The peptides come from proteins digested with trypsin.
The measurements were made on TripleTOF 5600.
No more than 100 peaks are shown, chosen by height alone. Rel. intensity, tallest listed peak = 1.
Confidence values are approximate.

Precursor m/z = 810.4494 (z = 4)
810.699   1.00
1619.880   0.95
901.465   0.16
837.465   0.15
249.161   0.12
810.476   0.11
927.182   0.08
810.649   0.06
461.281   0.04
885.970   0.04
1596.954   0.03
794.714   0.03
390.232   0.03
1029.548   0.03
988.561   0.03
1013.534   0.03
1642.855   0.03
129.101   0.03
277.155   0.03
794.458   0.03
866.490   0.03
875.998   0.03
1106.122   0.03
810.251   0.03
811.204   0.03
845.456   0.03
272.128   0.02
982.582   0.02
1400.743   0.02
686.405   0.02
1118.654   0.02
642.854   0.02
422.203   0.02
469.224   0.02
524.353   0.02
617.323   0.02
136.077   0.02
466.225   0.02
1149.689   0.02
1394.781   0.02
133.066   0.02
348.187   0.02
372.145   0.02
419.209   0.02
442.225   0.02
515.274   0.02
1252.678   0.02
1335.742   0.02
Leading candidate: YILAPKGLKAGDQIQSGVDAAIKPGNTLPM[Oxidation]R
Conf.: fairly high, 90%
Lower-ranked matches: none found
Mods: oxidation on M30 | Calculated monoisotopic mass: 3237.7544 Da | Mass error: +4.4 ppm | Share of listed intensity explained: 44% | Cleavages seen: 10 of 30 | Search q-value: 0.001 | Protein: Large ribosomal subunit protein uL2 (rplB, P60424) | Position in protein: 103-133 | Protein's organism: Escherichia coli | Measured neutral mass: 3237.768 Da | Order not fixed by the main ion series: Y1-I2, P5-I14, S16-D19, A21-I22, P24-L28, P29-R31
Peak identities: 419.209: y3+, 901.465: y8+, 1029.548: y9+, 515.274: y9++, 642.854: y12++, 1642.855: y16+, 885.970: y17++, 277.155: b2+, 390.232: b3+, 461.281: b4+, 1013.534: b20++, 442.225: y8-H2O++, 1335.742: y13-CH4SO+, 249.161: a2+, 1619.880: prec++, 524.353: int PKGLK, 136.077: imm. Y